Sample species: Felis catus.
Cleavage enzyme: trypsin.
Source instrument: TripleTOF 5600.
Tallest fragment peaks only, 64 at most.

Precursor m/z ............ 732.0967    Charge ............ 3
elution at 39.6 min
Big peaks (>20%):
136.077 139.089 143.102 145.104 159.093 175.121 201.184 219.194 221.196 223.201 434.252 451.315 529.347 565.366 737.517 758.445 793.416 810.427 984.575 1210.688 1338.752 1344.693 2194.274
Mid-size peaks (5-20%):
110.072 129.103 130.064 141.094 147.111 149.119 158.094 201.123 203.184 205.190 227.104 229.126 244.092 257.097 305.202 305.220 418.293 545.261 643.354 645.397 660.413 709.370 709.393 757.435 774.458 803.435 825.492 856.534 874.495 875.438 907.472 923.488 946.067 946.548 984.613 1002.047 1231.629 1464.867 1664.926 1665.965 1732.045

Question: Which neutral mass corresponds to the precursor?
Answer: 2193.268 Da; that is (m/z − 1.00728) times 3.

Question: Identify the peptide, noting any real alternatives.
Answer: (itraq8)-K(itraq8)LNMDQVLDQILR
How sure: 99%
Competing matches: none in contention

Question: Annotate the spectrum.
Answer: 175.121 y1+, 529.347 y4+, 856.534 y7+, 984.575 y8+, 1344.693 y11+, 737.517 b1+, 1210.688 b5+, 1338.752 b6+, 1665.965 b9+, 158.094 y1-NH3+